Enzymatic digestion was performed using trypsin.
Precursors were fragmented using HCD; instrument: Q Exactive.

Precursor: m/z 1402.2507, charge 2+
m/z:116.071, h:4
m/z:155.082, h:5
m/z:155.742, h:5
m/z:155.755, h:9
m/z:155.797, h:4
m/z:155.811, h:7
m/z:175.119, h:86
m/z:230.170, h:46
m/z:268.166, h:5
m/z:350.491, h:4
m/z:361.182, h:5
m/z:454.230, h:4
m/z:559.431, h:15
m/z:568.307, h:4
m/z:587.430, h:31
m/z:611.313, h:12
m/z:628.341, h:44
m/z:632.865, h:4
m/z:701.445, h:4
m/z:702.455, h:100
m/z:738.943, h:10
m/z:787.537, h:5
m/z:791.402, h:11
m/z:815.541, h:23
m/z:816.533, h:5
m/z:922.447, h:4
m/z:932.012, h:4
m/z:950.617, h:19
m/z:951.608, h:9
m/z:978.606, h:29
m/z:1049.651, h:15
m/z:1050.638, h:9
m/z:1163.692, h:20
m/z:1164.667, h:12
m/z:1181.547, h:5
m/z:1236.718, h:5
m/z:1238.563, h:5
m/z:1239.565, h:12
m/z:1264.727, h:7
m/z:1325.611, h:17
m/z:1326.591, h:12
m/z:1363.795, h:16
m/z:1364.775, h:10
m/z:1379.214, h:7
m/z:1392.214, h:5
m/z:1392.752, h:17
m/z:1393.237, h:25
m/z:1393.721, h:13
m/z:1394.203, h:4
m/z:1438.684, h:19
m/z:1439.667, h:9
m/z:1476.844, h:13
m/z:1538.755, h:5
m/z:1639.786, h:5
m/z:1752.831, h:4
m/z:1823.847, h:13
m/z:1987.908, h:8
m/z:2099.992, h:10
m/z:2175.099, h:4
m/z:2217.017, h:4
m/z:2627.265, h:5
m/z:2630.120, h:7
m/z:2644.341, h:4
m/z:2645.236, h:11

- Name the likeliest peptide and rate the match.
  (+229.16)-K(+229.16)DLYANTVLSGGSTM(+15.99)YPGIADR - fairly high, 90%

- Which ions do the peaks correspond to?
  internal-PG = 155.082, y1 = 175.119, cleaved tag = 230.170, internal-PGI = 268.166, y3 = 361.182, internal-PGIAD = 454.230, a1 = 559.431, b1 = 587.430, y6-NH3 = 611.313, y6 = 628.341, b2 = 702.455, a3 = 787.537, y7 = 791.402, b3 = 815.541, b4 = 978.606, b5 = 1049.651, b6 = 1163.692, b7 = 1264.727, b8 = 1363.795, parent-H2O 2+ = 1393.237, parent-NH3 2+ = 1393.721, y21 = 2217.017